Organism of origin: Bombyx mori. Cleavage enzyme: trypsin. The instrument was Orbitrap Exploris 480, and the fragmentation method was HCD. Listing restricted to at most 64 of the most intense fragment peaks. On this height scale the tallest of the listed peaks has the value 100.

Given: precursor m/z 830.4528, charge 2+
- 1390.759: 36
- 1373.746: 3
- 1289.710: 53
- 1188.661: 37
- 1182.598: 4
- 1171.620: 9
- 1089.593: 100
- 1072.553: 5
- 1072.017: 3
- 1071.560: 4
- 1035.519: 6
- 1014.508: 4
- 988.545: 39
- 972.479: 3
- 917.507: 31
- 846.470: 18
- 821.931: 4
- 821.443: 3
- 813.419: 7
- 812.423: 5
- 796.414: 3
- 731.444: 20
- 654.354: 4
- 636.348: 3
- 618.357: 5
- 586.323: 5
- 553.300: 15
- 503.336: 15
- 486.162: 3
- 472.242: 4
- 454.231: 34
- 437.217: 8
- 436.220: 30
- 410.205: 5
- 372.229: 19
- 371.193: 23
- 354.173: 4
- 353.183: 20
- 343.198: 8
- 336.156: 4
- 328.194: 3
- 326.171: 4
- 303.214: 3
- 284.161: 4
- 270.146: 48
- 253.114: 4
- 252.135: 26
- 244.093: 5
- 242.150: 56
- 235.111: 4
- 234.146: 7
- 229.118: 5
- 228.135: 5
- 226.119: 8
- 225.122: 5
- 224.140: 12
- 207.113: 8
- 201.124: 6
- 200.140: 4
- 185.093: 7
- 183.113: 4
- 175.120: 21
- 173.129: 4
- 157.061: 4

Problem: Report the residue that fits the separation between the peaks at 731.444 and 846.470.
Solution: The step is 115.026; aspartate (D) has residue mass 115.027 and matches it.

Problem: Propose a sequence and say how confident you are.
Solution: (+42.01)-NLTTVTAADLDTVKR (85%)

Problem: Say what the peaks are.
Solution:
y1 175.120
y2 303.214
y4 503.336
y5 618.357
y6 731.444
y7 846.470
y8 917.507
y9 988.545
y10 1089.593
y11 1188.661
y12 1289.710
y13 1390.759
b1 157.061
b2 270.146
b3 371.193
b4 472.242
y11-NH3^2+ 586.323
y12-H2O^2+ 636.348
b2-H2O 252.135
b3-H2O 353.183
b4-H2O 454.231
b5-H2O 553.300
b6-H2O 654.354
a2 242.150
a3 343.198
precursor-H2O^2+ 821.443
precursor-NH3^2+ 821.931
internal TV-CO 173.129
internal TV-H2O 183.113
internal TV 201.124
internal DL 229.118

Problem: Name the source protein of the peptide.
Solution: Phosphoribosylaminoimidazole carboxylase (732910, Q1HQ66), residues 235 to 249; number of other genes with the same peptide: 1.

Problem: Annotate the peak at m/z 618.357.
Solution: Peak m/z 618.357 -> y5: the last 5 residues (DTVKR), charge 1+.

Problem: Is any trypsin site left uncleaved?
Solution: It contains 1, located after K14.